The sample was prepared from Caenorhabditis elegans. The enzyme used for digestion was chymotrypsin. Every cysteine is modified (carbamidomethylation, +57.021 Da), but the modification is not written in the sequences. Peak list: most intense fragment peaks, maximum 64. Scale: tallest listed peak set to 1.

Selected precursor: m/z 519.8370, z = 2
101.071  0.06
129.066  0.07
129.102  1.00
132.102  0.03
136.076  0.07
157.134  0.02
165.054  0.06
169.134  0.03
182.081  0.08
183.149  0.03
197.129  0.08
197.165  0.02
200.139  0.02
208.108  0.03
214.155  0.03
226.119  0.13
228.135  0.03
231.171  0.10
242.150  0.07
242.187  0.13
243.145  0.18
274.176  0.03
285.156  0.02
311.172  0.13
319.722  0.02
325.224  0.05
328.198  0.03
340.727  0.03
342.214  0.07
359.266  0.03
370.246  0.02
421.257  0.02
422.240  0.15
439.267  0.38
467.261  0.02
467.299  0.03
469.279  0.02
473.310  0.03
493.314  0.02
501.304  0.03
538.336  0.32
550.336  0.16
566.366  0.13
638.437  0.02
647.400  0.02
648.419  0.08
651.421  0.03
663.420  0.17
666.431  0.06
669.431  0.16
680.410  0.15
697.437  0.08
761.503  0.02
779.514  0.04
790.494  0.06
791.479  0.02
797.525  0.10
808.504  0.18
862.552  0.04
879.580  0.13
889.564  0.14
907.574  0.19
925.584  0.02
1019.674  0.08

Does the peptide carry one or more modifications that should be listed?
None to report.

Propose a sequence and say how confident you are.
  GAIKPVNKVL	confident

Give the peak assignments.
101.071 [a2], 129.066 [b2], 132.102 [y1], 214.155 [a3], 231.171 [y2], 242.150 [b3], 311.172 [int(PVN)], 325.224 [int(KPV)], 342.214 [int(VNK)], 359.266 [y3], 370.246 [b4], 439.267 [int(KPVN)], 467.299 [b5], 473.310 [y4], 538.336 [int(PVNKV)], 566.366 [b6], 669.431 [y6], 680.410 [b7], 790.494 [b8-18], 791.479 [b8-17], 797.525 [y7], 808.504 [b8], 879.580 [a9], 889.564 [b9-18], 907.574 [b9]

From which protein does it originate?
Glutamate dehydrogenase (gdh-1, Q23621), residues 85 to 94.

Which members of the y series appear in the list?
y1, y2, y3, y4, y6 and y7.